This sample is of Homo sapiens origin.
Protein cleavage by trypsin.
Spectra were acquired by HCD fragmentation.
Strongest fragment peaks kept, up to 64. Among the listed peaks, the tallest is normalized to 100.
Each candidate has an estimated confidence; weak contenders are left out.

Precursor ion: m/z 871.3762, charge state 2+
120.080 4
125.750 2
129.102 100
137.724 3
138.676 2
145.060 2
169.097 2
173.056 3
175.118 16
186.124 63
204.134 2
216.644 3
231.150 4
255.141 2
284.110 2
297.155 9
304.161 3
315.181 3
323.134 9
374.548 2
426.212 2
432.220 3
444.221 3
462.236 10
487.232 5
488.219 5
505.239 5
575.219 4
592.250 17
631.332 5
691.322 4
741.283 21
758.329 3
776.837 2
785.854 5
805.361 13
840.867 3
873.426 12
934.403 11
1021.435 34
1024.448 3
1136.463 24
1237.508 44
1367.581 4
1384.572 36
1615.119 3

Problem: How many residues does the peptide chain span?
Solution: It has 14 residues.

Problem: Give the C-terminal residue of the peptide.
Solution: R, arginine.

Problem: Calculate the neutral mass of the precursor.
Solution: 1740.738 Da = 2 × (m/z − 1.00728).

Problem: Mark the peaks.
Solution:
  175.118 y1
  304.161 y2
  432.220 y3
  592.250 y4
  691.322 y5
  805.361 y6
  934.403 y7
  1021.435 y8
  1136.463 y9
  1237.508 y10
  1384.572 y11
  173.056 b1
  505.239 b4
  575.219 y4-NH3
  776.837 y13-NH3²⁺
  487.232 b4-H2O
  145.060 a1
  186.124 int. GK
  120.080 imm. F

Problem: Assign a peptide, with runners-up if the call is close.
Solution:
- (carb)-EGKFTDSENVC(cam)QER | almost certain

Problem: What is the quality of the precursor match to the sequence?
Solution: Calculation gives m/z 871.3759, hence an error of +0.3 ppm.